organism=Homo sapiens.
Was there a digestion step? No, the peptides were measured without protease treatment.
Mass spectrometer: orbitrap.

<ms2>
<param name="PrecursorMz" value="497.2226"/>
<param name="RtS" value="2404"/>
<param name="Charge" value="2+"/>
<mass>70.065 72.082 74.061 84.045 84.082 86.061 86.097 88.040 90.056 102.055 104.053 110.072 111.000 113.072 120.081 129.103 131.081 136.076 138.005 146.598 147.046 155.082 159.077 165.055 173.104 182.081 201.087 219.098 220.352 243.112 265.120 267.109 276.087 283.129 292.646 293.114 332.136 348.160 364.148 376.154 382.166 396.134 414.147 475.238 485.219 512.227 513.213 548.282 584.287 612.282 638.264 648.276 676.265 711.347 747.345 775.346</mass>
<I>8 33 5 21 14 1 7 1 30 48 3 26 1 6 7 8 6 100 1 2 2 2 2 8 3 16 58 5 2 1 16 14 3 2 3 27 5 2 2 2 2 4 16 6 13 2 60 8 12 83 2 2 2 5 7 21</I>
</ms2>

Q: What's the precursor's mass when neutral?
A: (m/z − 1.00728) × 2 = 992.431 Da.

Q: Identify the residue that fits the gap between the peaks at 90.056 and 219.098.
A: Between the peaks lies a gap of 129.042, matching glutamate (E), for which the residue mass is 129.043.

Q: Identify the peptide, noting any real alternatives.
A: HEM[+15.9949]VVYEA, very strong, 99%

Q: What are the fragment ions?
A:
72.082,V immonium
84.045,E-H2O immonium
90.056,y1
102.055,E immonium
104.053,M immonium
110.072,H immonium
136.076,Y immonium
201.087,y2-H2O
219.098,y2
265.120,int. YE-CO
267.109,b2
293.114,int. YE
364.148,y3-H2O
376.154,int. EM[+15.9949]V
382.166,y3
396.134,b3-H2O
414.147,b3
485.219,a4
513.213,b4
548.282,b5-CH4SO
584.287,a5
612.282,b5
711.347,b6-CH4SO
775.346,b6

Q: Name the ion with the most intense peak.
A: m/z 136.076 is labelled Y immonium, which refers to the immonium ion of tyrosine.

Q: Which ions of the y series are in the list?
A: y1, y2 and y3.